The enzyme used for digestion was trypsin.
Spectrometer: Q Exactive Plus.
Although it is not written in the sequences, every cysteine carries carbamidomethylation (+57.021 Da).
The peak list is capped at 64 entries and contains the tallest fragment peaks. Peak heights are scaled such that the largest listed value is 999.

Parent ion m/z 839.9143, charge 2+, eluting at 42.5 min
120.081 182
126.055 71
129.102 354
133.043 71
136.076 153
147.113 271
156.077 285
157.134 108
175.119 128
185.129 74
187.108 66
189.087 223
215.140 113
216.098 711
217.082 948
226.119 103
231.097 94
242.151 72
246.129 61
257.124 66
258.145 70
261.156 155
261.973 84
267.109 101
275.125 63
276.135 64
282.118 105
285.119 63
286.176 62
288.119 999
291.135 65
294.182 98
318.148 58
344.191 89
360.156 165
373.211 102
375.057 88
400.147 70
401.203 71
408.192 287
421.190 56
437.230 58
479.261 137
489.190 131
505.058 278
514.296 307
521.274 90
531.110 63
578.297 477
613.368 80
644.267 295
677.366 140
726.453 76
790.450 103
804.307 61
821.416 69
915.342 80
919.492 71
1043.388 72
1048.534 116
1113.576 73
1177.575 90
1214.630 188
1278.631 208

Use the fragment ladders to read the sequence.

Converting the precursor at m/z 839.9143 (2+) to neutral mass gives 1677.814 Da.

The y ions, taken from the C-terminus, build up from water plus a proton (19.018):
y1 147.113: +128.095 = K
y2 261.156: +114.043 = N
y3 408.192: +147.036 = M(+15.99)
y4 521.274: +113.082 = L/I
y5 578.297: +57.023 = G
y6 677.366: +99.069 = V
y7 790.450: +113.084 = L/I
y8 919.492: +129.042 = E
y9 1048.534: +129.042 = E
y10 1177.575: +129.041 = E
y11 1278.631: +101.056 = T
The last y ion falls 400.19 short of MH+, which corresponds to a stretch that the mass alone does not identify

b ions in order from the N-terminus, measured from a proton (1.007):
b2 217.082: +216.075 = a gap that could be D + T, or E + S
b3 288.119: +71.037 = A
b4 401.203: +113.084 = L/I

Partial sequence: <gap 216.075>ALTEEELVGLM[Oxidation]NK. I and L are not distinguished.

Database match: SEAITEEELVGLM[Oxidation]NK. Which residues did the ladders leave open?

- SE: calculated 216.075, observed 216.075
The peptide's calculated mass is 1677.813 Da.

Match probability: 0.99
Matched peaks: 147.11 = y1, 261.16 = y2, 408.19 = y3, 521.27 = y4, 578.30 = y5, 677.37 = y6, 790.45 = y7, 919.49 = y8, 1048.53 = y9, 1177.58 = y10, 1278.63 = y11, 217.08 = b2, 288.12 = b3, 401.20 = b4, 129.10 = y1-H2O, 344.19 = y3-CH4SO, 514.30 = y5-CH4SO, 613.37 = y6-CH4SO, 726.45 = y7-CH4SO, 1113.58 = y10-CH4SO, 1214.63 = y11-CH4SO, 189.09 = a2, 373.21 = a4, 157.13 = internal-AI-CO, 185.13 = internal-AI, 215.14 = internal-IT, 231.10 = internal-TE, 286.18 = internal-AIT, 318.15 = internal-GLM[Oxidation]